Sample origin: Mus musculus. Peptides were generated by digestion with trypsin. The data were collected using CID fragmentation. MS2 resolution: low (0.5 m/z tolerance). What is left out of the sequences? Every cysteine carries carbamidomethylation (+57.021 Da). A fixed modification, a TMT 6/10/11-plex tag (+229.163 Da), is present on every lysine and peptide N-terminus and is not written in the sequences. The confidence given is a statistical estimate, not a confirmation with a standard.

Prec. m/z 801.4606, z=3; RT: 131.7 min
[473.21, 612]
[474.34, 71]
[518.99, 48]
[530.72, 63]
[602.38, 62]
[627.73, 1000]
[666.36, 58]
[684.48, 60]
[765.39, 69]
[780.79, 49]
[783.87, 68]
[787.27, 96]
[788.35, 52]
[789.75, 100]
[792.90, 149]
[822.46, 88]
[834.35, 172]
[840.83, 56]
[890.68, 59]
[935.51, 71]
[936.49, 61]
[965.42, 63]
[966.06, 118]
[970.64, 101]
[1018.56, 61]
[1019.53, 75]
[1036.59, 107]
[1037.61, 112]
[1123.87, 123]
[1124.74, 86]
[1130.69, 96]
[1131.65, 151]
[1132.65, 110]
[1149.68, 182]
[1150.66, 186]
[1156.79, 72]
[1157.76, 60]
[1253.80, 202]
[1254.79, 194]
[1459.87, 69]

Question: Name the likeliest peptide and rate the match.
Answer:
#1 GWEYGITIPPDNKPK, 99%

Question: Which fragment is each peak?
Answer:
m/z 1156.79: y6
m/z 1253.80: y7
m/z 627.73: y7++
m/z 473.21: b2
m/z 602.38: b3
m/z 765.39: b4
m/z 822.46: b5
m/z 935.51: b6
m/z 1036.59: b7
m/z 518.99: b7++
m/z 1149.68: b8
m/z 787.27: b12++
m/z 1018.56: b7-H2O
m/z 1131.65: b8-H2O
m/z 474.34: b2 M+1
m/z 1132.65: b8-H2O M+1
m/z 1157.76: y6 M+1
m/z 1254.79: y7 M+1